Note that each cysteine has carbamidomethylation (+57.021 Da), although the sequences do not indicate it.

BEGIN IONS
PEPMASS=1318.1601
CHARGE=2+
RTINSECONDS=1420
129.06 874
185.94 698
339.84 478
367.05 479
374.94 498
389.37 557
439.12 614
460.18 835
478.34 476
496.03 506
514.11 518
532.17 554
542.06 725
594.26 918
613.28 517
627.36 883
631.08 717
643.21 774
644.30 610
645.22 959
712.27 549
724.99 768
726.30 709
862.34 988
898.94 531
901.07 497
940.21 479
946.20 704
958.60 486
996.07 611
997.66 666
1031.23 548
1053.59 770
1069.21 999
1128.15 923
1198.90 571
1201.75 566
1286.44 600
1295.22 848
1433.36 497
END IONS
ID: TSELTLVVENVGKHESYSSDALEK, very likely
Elemental formula: C113H183N29O43; Calculated mass: 2634.3025 Da; Precursor error: +1.2 ppm; Intensity explained: 21%; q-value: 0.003; Source protein: DNA-binding protein modulo (mod, P13469); Residues: 337-360; Precursor neutral mass: 2634.306 Da; Order not shown by the fragments: T1-T5, V7-D20, L22-K24
Fragment annotation: 645.22 (b6) | 129.06 (y1-18) | 460.18 (y4) | 726.30 (b7-18 or y13^2) | 996.07 (y18^2) | 389.37 (y3) | 532.17 (b5) | 514.11 (b5-18)

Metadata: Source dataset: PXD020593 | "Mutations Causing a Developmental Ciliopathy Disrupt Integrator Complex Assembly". Organisms in this study: Drosophila melanogaster and Homo sapiens. Sample conditions: strain: S2. Cleaved with trypsin. Mass spectrometer: Orbitrap Fusion. The fragment scans are low resolution (about ±0.5 m/z).